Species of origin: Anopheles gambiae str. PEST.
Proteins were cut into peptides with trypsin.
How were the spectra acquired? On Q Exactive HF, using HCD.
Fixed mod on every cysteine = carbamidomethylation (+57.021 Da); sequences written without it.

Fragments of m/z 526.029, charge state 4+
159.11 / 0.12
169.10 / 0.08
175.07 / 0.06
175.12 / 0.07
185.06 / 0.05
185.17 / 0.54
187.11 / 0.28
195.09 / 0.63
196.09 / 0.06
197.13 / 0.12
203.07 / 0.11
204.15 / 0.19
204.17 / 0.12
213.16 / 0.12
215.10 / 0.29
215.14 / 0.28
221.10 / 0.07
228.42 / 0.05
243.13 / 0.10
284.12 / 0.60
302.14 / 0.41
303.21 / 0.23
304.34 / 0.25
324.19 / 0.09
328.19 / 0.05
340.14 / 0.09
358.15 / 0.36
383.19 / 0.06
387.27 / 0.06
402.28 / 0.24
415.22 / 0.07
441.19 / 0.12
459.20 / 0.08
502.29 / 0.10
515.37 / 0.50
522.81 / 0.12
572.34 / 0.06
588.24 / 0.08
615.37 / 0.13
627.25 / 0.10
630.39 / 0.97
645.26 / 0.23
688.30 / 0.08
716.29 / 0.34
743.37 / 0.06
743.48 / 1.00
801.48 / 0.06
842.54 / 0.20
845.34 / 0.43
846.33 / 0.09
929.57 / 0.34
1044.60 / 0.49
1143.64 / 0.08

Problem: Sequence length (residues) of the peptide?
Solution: It has 19 residues.

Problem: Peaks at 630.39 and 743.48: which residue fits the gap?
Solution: Between the peaks lies a gap of 113.09, matching leucine or isoleucine (L/I), for which the residue mass is 113.08.

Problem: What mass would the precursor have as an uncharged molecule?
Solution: Take the m/z, subtract 1.00728, multiply what remains by 4, and you get 2100.087 Da.

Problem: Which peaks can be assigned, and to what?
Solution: 303.21 [y2 +RK] | 402.28 [y3 +V] | 515.37 [y4 +I] | 630.39 [y5 +D] | 743.48 [y6 +L] | 842.54 [y7 +V] | 929.57 [y8 +S] | 1044.60 [y9 +D] | 522.81 [y9^2+] | 572.34 [y10^2+ +V] | 195.09 [b2 +GH] | 358.15 [b3 +Y] | 459.20 [b4 +T] | 588.24 [b5 +E] | 645.26 [b6 +G] | 716.29 [b7 +A] | 845.34 [b8 +E] | 340.14 [b3-H2O] | 441.19 [b4-H2O] | 627.25 [b6-H2O] | 688.30 [a7] | 159.11 [int(SV-CO)] | 169.10 [int(SV-H2O)] | 175.07 [int(DS-CO)] | 185.06 [int(DS-H2O)] | 185.17 [int(LV-CO)] | 187.11 [int(SV)] | 203.07 [int(DS)] | 213.16 [int(LV)] | 215.10 [int(VD)] | 215.14 [int(EL-CO)] | 243.13 [int(EL)] | 284.12 [int(VDS-H2O)] | 302.14 [int(VDS)] | 328.19 [int(LVD)] | 415.22 [int(LVDS)] | 196.09 [b2 M+1]

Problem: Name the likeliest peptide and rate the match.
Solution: GHYTEGAELVDSVLDIVRK
Confidence in the match: 99%

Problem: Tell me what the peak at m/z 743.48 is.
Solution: The signal at m/z 743.48 is annotated y6: the last 6 residues (LDIVRK), charge 1+.

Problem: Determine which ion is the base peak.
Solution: The peak at m/z 743.48 is assigned to y6, which represents the last 6 residues (LDIVRK), charge 1+.